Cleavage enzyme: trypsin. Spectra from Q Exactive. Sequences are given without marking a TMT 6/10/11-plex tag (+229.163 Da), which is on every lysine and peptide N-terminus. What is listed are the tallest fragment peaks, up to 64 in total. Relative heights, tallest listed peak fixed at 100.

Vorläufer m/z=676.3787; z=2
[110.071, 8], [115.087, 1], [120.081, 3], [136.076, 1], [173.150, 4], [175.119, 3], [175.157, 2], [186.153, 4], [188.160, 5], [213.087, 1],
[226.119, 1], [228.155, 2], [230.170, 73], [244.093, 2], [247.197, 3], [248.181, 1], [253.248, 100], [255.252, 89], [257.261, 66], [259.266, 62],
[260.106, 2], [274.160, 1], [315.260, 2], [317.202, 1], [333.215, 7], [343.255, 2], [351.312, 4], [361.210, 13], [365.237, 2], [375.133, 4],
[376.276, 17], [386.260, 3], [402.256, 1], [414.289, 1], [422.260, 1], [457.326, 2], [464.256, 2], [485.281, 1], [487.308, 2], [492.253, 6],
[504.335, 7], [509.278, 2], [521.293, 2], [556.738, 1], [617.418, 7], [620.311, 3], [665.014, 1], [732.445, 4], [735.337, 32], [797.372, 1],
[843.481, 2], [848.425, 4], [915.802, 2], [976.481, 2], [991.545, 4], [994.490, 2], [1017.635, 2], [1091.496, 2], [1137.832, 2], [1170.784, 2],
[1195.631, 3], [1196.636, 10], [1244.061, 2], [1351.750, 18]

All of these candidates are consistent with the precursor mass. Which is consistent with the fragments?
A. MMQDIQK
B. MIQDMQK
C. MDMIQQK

It is A, MMQDIQK. The b and y ions that match come to 11 for A, 6 for B and 6 for C.

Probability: 0.99
Peak identities: y1 (376.276), y2 (504.335), y3 (617.418), y4 (732.445), y6 (991.545), b1 (361.210), b2 (492.253), b3 (620.311), b4 (735.337), b5 (848.425), b6 (976.481), y2-17 (487.308), y5-17 (843.481), a1 (333.215), a2 (464.256), parent (1351.750), cleaved tag (230.170)